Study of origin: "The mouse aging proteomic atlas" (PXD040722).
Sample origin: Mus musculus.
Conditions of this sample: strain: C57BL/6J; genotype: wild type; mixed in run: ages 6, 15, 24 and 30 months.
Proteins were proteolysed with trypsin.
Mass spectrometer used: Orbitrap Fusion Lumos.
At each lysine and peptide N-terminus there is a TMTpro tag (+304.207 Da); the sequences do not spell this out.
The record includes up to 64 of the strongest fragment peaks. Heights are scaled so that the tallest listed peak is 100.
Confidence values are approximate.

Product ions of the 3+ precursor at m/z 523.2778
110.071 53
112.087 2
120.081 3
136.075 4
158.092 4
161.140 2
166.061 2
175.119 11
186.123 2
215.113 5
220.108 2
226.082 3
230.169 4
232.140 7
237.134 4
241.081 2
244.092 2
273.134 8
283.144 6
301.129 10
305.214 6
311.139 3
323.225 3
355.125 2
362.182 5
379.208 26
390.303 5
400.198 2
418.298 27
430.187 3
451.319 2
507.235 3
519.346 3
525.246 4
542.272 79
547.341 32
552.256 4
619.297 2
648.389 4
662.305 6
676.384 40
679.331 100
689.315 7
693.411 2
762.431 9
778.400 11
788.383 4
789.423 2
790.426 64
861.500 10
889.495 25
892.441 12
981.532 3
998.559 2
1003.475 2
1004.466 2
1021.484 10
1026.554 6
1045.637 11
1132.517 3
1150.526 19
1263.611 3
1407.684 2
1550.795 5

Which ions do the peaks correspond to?
175.119 -> y1 +R; 232.140 -> y2 +G; 379.208 -> y3 +F; 542.272 -> y4 +Y; 679.331 -> y5 +H; 778.400 -> y6 +V; 892.441 -> y7 +N; 1021.484 -> y8 +E; 1150.526 -> y9 +E; 418.298 -> b1 +L; 547.341 -> b2 +E; 676.384 -> b3 +E; 790.426 -> b4 +N; 889.495 -> b5 +V; 1026.554 -> b6 +H; 158.092 -> y1-NH3; 215.113 -> y2-NH3; 362.182 -> y3-NH3; 525.246 -> y4-NH3; 662.305 -> y5-NH3; 1003.475 -> y8-H2O; 1004.466 -> y8-NH3; 1132.517 -> y9-H2O; 390.303 -> a1; 519.346 -> a2; 648.389 -> a3; 762.431 -> a4; 861.500 -> a5; 998.559 -> a6; 226.082 -> int. EN-H2O; 237.134 -> int. VH; 244.092 -> int. EN; 273.134 -> int. HY-CO; 283.144 -> int. YF-CO; 301.129 -> int. HY; 311.139 -> int. YF; 400.198 -> int. VHY; 110.071 -> H immonium; 112.087 -> R-NH3 immonium; 120.081 -> F immonium; 136.075 -> Y immonium; 305.214 -> tag ion

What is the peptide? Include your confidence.
LEENVHYFGR
Probability correct: 99%